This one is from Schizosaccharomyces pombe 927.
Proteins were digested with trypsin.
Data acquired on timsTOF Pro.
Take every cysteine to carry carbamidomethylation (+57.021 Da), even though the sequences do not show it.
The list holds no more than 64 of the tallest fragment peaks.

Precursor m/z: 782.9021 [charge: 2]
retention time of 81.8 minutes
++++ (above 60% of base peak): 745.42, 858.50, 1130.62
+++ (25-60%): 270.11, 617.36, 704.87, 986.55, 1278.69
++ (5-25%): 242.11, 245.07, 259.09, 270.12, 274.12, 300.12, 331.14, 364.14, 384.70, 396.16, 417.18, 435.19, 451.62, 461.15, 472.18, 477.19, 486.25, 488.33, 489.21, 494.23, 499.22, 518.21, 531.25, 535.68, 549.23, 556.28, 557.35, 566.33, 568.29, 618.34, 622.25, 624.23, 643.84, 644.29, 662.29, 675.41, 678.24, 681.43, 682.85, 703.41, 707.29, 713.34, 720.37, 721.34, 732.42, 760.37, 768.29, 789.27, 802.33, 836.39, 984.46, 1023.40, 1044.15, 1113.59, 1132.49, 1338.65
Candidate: ASEFSGQIQELLSR
How sure: 0.90
Theoretical neutral mass: 1563.7893 Da
Precursor error: +0.2 ppm
Cleavages seen: 6 of 13
Precursor neutral mass: 1563.790 Da
Residues the ladder does not order: A1-F4, S5-G6, L11-R14
Peak labels: 488.33 [y4]; 617.36 [y5 +E]; 745.42 [y6 +Q]; 858.50 [y7 +I]; 986.55 [y8 +Q]; 1130.62 [y10 +SG]; 435.19 [b4]; 707.29 [b7 +SGQ]; 1113.59 [y10-NH3]; 270.11 [b3-H2O]; 417.18 [b4-H2O]